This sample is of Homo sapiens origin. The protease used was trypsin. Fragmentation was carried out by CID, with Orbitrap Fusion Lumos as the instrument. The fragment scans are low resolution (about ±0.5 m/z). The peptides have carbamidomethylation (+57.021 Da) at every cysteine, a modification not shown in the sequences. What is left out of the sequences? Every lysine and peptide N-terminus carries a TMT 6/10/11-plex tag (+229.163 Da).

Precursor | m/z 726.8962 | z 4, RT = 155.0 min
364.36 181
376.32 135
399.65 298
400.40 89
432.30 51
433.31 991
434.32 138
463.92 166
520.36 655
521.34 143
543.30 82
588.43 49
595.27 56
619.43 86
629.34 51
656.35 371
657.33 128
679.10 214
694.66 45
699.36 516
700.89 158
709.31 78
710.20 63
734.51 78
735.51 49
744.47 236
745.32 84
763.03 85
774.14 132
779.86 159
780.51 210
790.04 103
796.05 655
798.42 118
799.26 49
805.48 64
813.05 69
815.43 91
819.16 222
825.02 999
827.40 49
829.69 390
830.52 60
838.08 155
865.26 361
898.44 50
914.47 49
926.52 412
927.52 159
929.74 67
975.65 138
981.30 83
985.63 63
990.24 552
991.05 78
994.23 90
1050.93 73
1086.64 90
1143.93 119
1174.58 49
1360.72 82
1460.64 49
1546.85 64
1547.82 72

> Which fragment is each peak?
364.36  b5^2
376.32  y1
433.31  y2
434.32  y2 13C
463.92  b7^2
520.36  y3
521.34  y3 13C
543.30  b3
619.43  y4
656.35  b4
657.33  b4 13C
734.51  y5
744.47  b12^2
779.86  b13^2
798.42  b6
799.26  b6 13C
805.48  y6
829.69  b14^2
865.26  b15^2
926.52  b7
927.52  b7 13C
929.74  b16^2
990.24  y17^2
994.23  b17^2
1143.93  b20^2

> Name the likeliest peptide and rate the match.
#1 SPELAAQPSTYLAVAEELADVSGK (0.99)

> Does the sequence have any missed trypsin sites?
Missed cleavages: none.

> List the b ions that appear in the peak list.
b3, b4, b5, b6, b7, b12, b13, b14, b15, b16, b17 and b20.

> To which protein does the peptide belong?
Retinol dehydrogenase 13 (RDH13, Q8NBN7), residues 263 to 286.

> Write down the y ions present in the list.
y1, y2, y3, y4, y5, y6 and y17.